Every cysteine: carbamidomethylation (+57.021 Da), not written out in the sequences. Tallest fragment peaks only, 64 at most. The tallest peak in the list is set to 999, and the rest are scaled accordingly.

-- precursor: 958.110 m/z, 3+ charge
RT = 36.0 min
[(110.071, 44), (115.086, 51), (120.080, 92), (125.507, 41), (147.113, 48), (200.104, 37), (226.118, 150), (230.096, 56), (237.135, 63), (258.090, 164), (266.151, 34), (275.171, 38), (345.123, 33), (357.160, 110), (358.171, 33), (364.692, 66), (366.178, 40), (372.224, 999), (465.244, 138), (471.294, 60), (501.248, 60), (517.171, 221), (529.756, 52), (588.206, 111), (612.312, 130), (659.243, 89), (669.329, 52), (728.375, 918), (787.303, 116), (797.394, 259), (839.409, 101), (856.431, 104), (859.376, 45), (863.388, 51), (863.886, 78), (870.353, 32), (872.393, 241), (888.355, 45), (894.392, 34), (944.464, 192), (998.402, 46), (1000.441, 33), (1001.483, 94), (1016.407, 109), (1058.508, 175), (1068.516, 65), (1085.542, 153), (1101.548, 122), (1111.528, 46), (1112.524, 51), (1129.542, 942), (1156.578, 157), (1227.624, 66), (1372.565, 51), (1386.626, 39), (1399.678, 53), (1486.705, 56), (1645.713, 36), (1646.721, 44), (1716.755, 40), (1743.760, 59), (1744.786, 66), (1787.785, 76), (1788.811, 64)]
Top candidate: HVEVFGQFGGAPCSGDAAQTQPCVPQK
Match probability: 99%
Molecular formula: C123H186N36O40S2
Calculated mass: 2871.3068 Da
Share of listed intensity explained: 90%
Peak identities: 110.071 [immonium H]; 120.080 [immonium F]; 147.113 [y1]; 200.104 [internal-AQ]; 226.118 [internal-QP]; 230.096 [internal-PC-CO]; 237.135 [b2]; 258.090 [internal-PC]; 275.171 [y2]; 345.123 [internal-PCS]; 357.160 [internal-PCV]; 358.171 [internal-QTQ]; 364.692 [y6++]; 366.178 [b3]; 372.224 [y3]; 465.244 [b4]; 471.294 [y4]; 501.248 [b9++]; 517.171 [internal-PCSGD]; 529.756 [b10++]; 588.206 [internal-PCSGDA]; 612.312 [b5]; 669.329 [b6]; 728.375 [y6]; 797.394 [b7]; 839.409 [y7-NH3]; 856.431 [y7]; 863.388 [y16-H2O++]; 863.886 [y16-NH3++]; 872.393 [y16++]; 894.392 [b18++]; 944.464 [b8]; 1000.441 [b20-NH3++]; 1001.483 [b9]; 1058.508 [b10]; 1068.516 [y9-NH3]; 1085.542 [y9]; 1101.548 [a11]; 1111.528 [b11-H2O]; 1112.524 [b11-NH3]; 1129.542 [b11]; 1156.578 [y10]; 1227.624 [y11]; 1386.626 [b13]; 1399.678 [y13]; 1486.705 [y14]; 1645.713 [b16]; 1646.721 [y15]; 1716.755 [b17]; 1743.760 [y16]; 1787.785 [b18]

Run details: The analysed material came from Scophthalmus maximus. The peptides result from digestion with trypsin. MS instrument: Q Exactive HF | fragmentation: HCD.